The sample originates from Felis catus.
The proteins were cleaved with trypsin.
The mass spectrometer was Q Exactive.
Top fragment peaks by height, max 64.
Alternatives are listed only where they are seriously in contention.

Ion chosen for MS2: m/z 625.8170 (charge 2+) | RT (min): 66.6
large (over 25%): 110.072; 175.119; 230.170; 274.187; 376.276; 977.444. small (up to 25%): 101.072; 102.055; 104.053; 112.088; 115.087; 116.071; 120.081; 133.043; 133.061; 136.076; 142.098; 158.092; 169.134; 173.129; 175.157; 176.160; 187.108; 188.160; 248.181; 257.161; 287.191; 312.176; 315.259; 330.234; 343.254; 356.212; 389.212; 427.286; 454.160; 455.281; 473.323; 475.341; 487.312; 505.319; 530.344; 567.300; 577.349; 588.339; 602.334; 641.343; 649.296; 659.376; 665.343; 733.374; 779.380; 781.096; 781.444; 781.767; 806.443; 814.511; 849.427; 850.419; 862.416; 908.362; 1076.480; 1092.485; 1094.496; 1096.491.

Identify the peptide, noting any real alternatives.
[TMT6plex]-LGSDMEDVR
P(correct): 99%
Other possibilities: none close

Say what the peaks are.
[(175.119, "y1+ +R"), (274.187, "y2+ +V"), (389.212, "y3+ +D"), (649.296, "y5+ +ME"), (343.254, "b1+ +[TMT6plex]-L"), (487.312, "b3+ +GS"), (602.334, "b4+ +D"), (733.374, "b5+ +M"), (862.416, "b6+ +E"), (977.444, "b7+ +D"), (158.092, "y1-NH3+"), (257.161, "y2-NH3+"), (315.259, "a1+"), (102.055, "imm. E"), (104.053, "imm. M"), (112.088, "imm. R-NH3"), (230.170, "cleaved tag")]

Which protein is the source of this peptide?
Apolipoprotein E (NOP53, A0ABI7Y5R7), residues 335 to 343.